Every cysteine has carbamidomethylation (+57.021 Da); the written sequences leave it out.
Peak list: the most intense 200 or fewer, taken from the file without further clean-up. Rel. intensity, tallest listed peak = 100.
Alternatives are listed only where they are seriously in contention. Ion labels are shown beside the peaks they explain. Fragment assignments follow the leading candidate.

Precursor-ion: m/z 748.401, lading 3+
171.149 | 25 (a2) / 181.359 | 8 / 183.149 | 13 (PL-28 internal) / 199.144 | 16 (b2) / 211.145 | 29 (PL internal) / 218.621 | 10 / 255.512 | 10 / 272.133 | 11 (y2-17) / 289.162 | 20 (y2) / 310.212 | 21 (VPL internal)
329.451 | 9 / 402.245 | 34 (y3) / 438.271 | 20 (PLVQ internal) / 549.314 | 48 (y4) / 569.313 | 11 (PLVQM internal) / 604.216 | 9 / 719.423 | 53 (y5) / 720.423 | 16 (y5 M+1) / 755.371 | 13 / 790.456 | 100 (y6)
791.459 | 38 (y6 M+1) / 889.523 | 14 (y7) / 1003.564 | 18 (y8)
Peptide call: VVPLVQMGETDANVAK[Acetyl]FLNR
Conf.: 0.90
Modifications: acetylation on K16
Cleavages seen: 8 of 19
Source protein: Corrinoid adenosyltransferase MMAB (MMAB, Q96EY8)
Neutral mass: 2242.181 Da

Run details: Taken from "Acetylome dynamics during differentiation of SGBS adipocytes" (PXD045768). Sample source (organism): Homo sapiens. Sample conditions: strain: SGBS; material: differentiating adipocytes (cells); treatment: adipogenic differentiation; extract: acetyl-lysine immunoaffinity enriched peptides. Protease: trypsin. Instrument | Q Exactive HF.